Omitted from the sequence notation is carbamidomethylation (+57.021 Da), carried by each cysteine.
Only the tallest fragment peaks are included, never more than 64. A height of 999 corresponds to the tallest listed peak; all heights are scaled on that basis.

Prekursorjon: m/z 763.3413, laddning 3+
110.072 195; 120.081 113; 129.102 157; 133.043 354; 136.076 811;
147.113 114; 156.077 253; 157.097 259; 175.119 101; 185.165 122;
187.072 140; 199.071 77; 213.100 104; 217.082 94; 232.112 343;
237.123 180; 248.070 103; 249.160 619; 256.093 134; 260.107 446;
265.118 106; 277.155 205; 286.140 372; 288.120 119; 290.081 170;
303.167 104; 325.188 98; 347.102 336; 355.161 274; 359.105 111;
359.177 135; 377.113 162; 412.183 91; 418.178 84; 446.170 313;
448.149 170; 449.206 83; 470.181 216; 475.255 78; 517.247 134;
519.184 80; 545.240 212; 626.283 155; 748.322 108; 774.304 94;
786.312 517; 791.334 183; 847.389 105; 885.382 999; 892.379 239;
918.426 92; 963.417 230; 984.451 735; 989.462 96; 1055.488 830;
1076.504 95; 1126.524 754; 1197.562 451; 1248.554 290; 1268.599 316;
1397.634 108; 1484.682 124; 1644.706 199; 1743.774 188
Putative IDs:
  VGECVVCSEAAAAVVCRPCGH, probability 99%
Modifications: only the fixed ones
Molecular formula: C91H150N30O31S4
Calculated mass: 2286.9966 Da
Error: +2.4 ppm
Explained intensity: 68%
Cleavages seen: 18 of 20
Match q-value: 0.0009
Peptide ends: one end was not made by the enzyme
Order not shown by the fragments: V1-G2, P18-C19
Ion assignments:
110.07 imm. H
129.10 a2
133.04 imm. C(cam)
156.08 y1
157.10 b2
187.07 internal-GE
199.07 internal-SE-H2O
213.10 y2
217.08 internal-SE
232.11 internal-CV-CO
248.07 internal-CS
260.11 internal-CV
286.14 b3
288.12 internal-SEA
290.08 internal-EC
347.10 internal-GEC
359.11 internal-CSE-H2O
359.18 internal-CVV
377.11 internal-CSE
418.18 a4
446.17 b4
448.15 internal-CSEA
470.18 y4
517.25 a5
545.24 b5
626.28 y5
786.31 y6
885.38 y7
984.45 y8
1055.49 y9
1126.52 y10
1197.56 y11
1268.60 y12
1397.63 y13
1484.68 y14
1644.71 y15
1743.77 y16

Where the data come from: Species listed for the study: Spodoptera frugiperda and Trichoplusia ni. The digest was prepared with trypsin. Multiply charged fragments may be listed at their singly charged m/z, since the data were charge-deconvoluted.